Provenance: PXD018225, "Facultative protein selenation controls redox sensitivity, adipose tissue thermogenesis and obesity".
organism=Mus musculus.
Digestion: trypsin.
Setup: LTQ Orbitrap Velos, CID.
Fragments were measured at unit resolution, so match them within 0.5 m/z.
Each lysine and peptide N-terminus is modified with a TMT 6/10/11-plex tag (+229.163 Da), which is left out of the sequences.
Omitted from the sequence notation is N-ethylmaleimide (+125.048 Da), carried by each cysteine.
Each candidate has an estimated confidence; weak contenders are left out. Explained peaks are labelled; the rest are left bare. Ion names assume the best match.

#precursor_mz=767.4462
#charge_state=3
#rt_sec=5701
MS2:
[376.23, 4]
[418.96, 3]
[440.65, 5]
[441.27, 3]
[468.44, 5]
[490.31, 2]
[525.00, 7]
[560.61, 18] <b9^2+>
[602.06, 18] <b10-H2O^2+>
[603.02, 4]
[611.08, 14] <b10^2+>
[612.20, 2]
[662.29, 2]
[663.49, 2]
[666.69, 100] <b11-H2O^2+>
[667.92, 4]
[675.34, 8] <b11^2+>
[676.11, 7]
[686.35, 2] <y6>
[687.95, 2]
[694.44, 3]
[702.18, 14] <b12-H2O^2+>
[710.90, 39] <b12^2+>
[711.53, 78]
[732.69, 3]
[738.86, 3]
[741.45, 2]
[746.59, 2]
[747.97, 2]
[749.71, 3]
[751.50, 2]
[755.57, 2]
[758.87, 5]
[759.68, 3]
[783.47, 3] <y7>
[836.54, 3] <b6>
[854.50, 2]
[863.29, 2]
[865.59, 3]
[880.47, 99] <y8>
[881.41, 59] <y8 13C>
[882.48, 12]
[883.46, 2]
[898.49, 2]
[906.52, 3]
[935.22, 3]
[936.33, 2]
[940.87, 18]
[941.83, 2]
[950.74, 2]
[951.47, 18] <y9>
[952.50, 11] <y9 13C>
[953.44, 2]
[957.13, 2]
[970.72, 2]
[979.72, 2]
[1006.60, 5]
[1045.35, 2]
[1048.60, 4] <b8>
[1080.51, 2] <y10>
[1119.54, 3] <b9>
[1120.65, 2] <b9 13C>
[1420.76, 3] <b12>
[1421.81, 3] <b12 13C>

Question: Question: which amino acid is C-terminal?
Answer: Arginine (R).

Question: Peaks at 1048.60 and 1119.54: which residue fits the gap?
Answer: The residue mass of alanine (A) is 71.04, which matches the gap of 70.94.

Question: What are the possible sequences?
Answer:
1. LAPPEVVIATEAPPPSLVDR [0.99]